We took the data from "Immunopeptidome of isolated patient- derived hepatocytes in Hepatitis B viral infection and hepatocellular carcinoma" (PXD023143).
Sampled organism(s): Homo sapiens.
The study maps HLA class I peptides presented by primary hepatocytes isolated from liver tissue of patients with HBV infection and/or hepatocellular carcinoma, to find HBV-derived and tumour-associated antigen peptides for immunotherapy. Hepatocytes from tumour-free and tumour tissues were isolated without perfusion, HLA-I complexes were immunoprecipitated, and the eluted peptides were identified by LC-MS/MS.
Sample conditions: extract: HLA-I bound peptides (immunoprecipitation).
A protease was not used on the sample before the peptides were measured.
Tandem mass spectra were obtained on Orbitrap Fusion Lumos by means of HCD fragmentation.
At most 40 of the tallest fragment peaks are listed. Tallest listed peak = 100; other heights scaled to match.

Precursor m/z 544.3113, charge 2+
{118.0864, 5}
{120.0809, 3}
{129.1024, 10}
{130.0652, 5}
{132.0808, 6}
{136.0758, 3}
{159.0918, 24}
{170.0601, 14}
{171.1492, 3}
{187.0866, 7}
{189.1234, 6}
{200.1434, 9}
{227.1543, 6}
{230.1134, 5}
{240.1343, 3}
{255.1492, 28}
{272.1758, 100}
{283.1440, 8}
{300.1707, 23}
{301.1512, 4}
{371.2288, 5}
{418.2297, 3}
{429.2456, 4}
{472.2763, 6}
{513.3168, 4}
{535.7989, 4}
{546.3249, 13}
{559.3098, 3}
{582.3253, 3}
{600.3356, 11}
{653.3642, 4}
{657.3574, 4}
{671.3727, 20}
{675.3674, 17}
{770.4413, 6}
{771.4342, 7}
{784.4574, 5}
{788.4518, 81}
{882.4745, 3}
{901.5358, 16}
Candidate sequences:
1. WILEKTQAV (99%)
Modifications: none; Chemical formula: C51H82N12O14; Calculated mass: 1086.6073 Da; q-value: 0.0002; Taxon: Homo sapiens; Measured neutral mass: 1086.608 Da; Residues whose order the peaks leave open: none
Identified fragments:
{118.0864, 5} = y1+
{120.0809, 3} = unknown
{129.1024, 10} = unknown
{130.0652, 5} = unknown
{132.0808, 6} = unknown
{136.0758, 3} = unknown
{159.0918, 24} = Imm-W
{170.0601, 14} = unknown
{171.1492, 3} = unknown
{187.0866, 7} = unknown
{189.1234, 6} = y2+
{200.1434, 9} = unknown
{227.1543, 6} = unknown
{230.1134, 5} = int. TQ
{240.1343, 3} = unknown
{255.1492, 28} = unknown
{272.1758, 100} = a2+
{283.1440, 8} = unknown
{300.1707, 23} = b2+
{301.1512, 4} = int. TQA
{371.2288, 5} = int. LEK
{418.2297, 3} = y4+
{429.2456, 4} = int. KTQA
{472.2763, 6} = int. LEKT
{513.3168, 4} = unknown
{535.7989, 4} = parent-NH3++
{546.3249, 13} = y5+
{559.3098, 3} = unknown
{582.3253, 3} = unknown
{600.3356, 11} = unknown
{653.3642, 4} = b5-NH3+
{657.3574, 4} = y6-H2O+
{671.3727, 20} = unknown
{675.3674, 17} = y6+
{770.4413, 6} = y7-H2O+
{771.4342, 7} = b6+
{784.4574, 5} = unknown
{788.4518, 81} = y7+
{882.4745, 3} = b7-NH3+
{901.5358, 16} = y8+